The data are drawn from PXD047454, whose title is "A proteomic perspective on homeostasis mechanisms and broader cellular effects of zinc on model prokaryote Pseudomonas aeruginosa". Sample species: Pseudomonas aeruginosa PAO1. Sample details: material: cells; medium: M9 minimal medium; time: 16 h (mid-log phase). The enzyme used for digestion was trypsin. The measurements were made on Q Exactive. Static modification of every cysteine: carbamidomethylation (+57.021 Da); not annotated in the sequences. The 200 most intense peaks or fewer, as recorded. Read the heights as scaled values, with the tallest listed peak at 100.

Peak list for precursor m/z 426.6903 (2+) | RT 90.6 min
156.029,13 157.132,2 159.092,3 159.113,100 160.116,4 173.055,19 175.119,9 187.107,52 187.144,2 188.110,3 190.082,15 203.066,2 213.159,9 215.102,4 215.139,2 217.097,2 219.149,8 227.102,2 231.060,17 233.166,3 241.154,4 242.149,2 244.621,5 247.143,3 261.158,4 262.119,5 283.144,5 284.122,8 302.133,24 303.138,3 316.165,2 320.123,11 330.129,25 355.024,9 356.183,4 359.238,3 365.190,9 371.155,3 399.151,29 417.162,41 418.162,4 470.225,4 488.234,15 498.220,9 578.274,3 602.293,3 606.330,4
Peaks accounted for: 190.082 (y2), 187.107 (b2), 302.133 (b3), 417.162 (b4), 173.055 (y2-NH3), 320.123 (y3-NH3), 284.122 (b3-H2O), 399.151 (b4-H2O), 498.220 (b5-H2O), 159.113 (a2), 203.066 (internal DD-CO), 215.102 (internal VD), 219.149 (internal VF-CO), 231.060 (internal DD), 247.143 (internal VF), 262.119 (internal FN), 330.129 (internal VDD), 160.116 (a2 M+1), 188.110 (b2 M+1), 303.138 (b3 M+1), 418.162 (b4 M+1)
Suggested sequence: SVDDVFNG, 0.95
Molecular formula: C36H53N9O15
Precursor error: -0.1 ppm
Intensity explained: 76%
Bonds covered: 4 of 7
Source protein: NADP-dependent malic enzyme (PA5046, Q9HUD3)
Position in protein: 415-422
Precursor neutral mass: 851.366 Da